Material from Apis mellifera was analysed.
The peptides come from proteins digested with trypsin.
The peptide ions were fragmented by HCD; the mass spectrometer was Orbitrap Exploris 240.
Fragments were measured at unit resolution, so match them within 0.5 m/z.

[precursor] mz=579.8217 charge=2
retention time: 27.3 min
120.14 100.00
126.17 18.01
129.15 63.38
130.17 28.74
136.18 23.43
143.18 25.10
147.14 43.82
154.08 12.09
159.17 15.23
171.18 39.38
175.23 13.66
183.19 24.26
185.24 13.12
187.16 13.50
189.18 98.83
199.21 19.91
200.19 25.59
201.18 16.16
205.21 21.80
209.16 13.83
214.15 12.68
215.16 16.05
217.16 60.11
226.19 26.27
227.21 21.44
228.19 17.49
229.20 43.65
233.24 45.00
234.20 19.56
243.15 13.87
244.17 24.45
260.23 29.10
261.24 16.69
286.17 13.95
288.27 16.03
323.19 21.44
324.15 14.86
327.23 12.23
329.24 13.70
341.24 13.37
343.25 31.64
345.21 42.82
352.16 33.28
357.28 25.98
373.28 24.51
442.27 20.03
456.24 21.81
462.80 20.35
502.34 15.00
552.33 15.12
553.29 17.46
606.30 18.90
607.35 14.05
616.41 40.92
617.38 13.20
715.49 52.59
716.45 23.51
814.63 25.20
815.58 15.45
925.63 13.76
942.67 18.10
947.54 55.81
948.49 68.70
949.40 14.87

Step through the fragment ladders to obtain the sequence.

The precursor's neutral mass is 1157.629 Da, given m/z 579.8217 and charge 2+.

y ladder, starting at 19.018 for water plus a proton, read from the C-terminus:
y1 147.14: +128.12 = K/Q
y2 260.23: +113.09 = L/I
y3 373.28: +113.05 = L/I
y4 502.34: +129.06 = E
y5 616.41: +114.07 = N
y6 715.49: +99.08 = V
y7 814.63: +99.14 = V
y8 942.67: +128.04 = K/Q
Going from the last y ion to the whole peptide (MH+): 215.97 = a gap, perhaps C + L/I, or D + T, or E + S

b series read N-terminus first; origin at a proton (1.007):
b2 217.16: +216.15 = a gap, perhaps C + L/I, or D + T, or E + S
b3 345.21: +128.05 = K/Q

Putting the steps together: <gap 216.15>(K/Q)VVNELL(K/Q). This is not a full sequence. Leu and Ile weigh the same, so both are written L.

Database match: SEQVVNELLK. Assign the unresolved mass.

- SE: calculated 216.075, observed 216.15
The whole peptide comes to 1157.629 Da, against 1157.629 measured.

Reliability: 0.99
Explained peaks: 129.15 = y(1)-H2O; 147.14 = y(1); 189.18 = a(2); 199.21 = b(2)-H2O; 217.16 = b(2); 260.23 = y(2); 327.23 = b(3)-H2O; 345.21 = b(3); 373.28 = y(3); 502.34 = y(4); 616.41 = y(5); 617.38 = y(5) isotope; 715.49 = y(6); 716.45 = y(6) isotope; 814.63 = y(7); 815.58 = y(7) isotope; 942.67 = y(8)